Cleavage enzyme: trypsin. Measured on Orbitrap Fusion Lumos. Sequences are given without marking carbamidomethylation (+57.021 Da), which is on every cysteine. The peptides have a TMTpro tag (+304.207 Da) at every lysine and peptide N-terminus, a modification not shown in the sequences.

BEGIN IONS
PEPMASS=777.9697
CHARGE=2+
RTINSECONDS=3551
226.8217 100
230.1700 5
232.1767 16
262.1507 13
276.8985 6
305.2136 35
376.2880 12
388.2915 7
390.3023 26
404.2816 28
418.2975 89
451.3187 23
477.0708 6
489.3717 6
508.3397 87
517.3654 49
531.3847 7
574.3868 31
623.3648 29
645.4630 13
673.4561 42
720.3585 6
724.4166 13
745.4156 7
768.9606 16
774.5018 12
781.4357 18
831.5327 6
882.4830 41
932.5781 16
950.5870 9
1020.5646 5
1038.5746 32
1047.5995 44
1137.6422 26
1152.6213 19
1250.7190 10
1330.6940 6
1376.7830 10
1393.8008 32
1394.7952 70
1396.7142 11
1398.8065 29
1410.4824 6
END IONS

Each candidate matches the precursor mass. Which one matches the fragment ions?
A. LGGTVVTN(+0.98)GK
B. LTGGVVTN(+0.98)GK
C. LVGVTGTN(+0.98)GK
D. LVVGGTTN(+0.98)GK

Option C: LVGVTGTN(+0.98)GK. Matched fragment ions of the b and y series: 9 for A, 9 for B, 15 for C and 13 for D.

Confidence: 0.99
Identified fragments:
- y1, 451.3187
- y2, 508.3397
- y3, 623.3648
- y4, 724.4166
- y5, 781.4357
- y6, 882.4830
- y8, 1038.5746
- y9, 1137.6422
- b1, 418.2975
- b2, 517.3654
- b3, 574.3868
- b4, 673.4561
- b5, 774.5018
- b7, 932.5781
- b8, 1047.5995
- y8-18, 1020.5646
- a1, 390.3023
- a2, 489.3717
- a4, 645.4630
- p-18^2, 768.9606
- whole tag, 305.2136